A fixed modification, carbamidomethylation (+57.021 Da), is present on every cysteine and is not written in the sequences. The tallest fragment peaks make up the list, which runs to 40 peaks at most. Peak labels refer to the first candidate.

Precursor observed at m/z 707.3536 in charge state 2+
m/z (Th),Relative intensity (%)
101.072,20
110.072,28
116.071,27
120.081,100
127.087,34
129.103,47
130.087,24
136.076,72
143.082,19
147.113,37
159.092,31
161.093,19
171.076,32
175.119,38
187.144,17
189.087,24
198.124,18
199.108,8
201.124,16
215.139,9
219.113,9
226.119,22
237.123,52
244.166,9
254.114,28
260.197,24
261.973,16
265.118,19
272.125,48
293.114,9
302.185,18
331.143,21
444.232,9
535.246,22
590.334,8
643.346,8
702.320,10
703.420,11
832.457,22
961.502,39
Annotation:
m/z 129.10: y1-H2O
m/z 130.09: y1-NH3
m/z 136.08: Imm-Y
m/z 147.11: y1
m/z 161.09: a2
m/z 171.08: b2-H2O
m/z 189.09: b2
m/z 260.20: y2
m/z 272.13: b3-H2O
m/z 331.14: CAV internal
m/z 444.23: ICAV internal
m/z 590.33: y5
m/z 703.42: y6
m/z 832.46: y7
m/z 961.50: y8
Best match: STTYEEICAVIK, 99%
Molecular formula: C61H100N14O22S; Mass error: +4.9 ppm; Share of listed intensity explained: 43%; Backbone bonds with an ion: 7 of 11; From protein: Glyceraldehyde-3-phosphate dehydrogenase (GapC1, Q9M7R4); Species: Phaeodactylum tricornutum

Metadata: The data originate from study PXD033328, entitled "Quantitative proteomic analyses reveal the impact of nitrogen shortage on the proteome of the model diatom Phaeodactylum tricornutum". Source species: Phaeodactylum tricornutum. The sample: strain: Pt1 CCMP2561; material: cells; time: 7 days. Digestion protease: trypsin. Acquired on Q Exactive HF with HCD.